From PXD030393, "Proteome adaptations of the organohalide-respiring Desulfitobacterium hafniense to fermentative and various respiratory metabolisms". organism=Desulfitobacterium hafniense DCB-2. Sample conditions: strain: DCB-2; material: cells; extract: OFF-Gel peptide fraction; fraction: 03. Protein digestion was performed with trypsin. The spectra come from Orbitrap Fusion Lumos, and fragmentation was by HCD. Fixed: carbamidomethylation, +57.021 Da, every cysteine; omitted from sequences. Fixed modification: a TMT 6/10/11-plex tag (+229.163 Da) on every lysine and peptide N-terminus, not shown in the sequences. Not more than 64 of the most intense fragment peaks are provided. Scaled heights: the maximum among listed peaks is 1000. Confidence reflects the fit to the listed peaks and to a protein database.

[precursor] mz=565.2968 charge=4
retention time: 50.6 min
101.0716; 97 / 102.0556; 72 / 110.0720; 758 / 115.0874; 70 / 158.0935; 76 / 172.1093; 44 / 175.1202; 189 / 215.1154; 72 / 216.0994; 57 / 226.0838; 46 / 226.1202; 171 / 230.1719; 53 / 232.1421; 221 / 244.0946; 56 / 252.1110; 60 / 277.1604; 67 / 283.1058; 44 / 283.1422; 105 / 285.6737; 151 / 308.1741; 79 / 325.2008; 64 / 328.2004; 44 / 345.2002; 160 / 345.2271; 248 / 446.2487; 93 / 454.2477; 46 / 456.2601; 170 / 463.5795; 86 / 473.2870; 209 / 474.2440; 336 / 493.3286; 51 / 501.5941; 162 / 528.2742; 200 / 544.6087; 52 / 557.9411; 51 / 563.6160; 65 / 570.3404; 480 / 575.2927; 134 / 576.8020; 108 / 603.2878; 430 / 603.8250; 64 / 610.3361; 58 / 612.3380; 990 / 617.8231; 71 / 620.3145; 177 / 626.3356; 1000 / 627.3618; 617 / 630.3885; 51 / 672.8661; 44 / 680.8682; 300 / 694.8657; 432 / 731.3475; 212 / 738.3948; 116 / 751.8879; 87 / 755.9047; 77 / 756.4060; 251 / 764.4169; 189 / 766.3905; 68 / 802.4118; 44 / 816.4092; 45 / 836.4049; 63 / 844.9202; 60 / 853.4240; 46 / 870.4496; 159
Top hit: DEEQPARPVHNEGPQIGR, very high
Mods: only the fixed ones
Error: +7.9 ppm
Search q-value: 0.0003
Source protein: Protein translocase subunit SecA (secA, Q24MT3)
Protein positions: 797-814
Organism: Desulfitobacterium hafniense
Precursor neutral mass: 2257.158 Da
Peak annotations: [(101.0716, "imm. Q"), (102.0556, "imm. E"), (110.0720, "imm. H"), (158.0935, "y1-NH3"), (175.1202, "y1"), (215.1154, "y2-NH3"), (216.0994, "internal-NE-CO"), (226.0838, "internal-NE-H2O"), (226.1202, "internal-QP"), (230.1719, "intact tag"), (232.1421, "y2"), (244.0946, "internal-NE"), (252.1110, "internal-HN"), (277.1604, "y5-NH3(2+)"), (283.1422, "internal-GPQ"), (285.6737, "y5(2+)"), (325.2008, "internal-PAR"), (328.2004, "y3-NH3"), (345.2002, "b1"), (345.2271, "y3"), (446.2487, "a2"), (456.2601, "y4-NH3"), (463.5795, "b10(3+)"), (473.2870, "y4"), (474.2440, "b2"), (501.5941, "b11(3+)"), (528.2742, "b7(2+)"), (544.6087, "b12(3+)"), (563.6160, "b13(3+)"), (570.3404, "y5"), (575.2927, "a3"), (576.8020, "b8(2+)"), (603.2878, "b3"), (610.3361, "y6-NH3"), (617.8231, "b9-NH3(2+)"), (626.3356, "b9(2+)"), (627.3618, "y6"), (694.8657, "b10(2+)"), (731.3475, "b4"), (738.3948, "y7-H2O"), (751.8879, "b11(2+)"), (755.9047, "y14-NH3(2+)"), (756.4060, "y7"), (764.4169, "y14(2+)"), (816.4092, "b12(2+)"), (836.4049, "b13-NH3(2+)"), (844.9202, "b13(2+)"), (853.4240, "y8-NH3"), (870.4496, "y8")]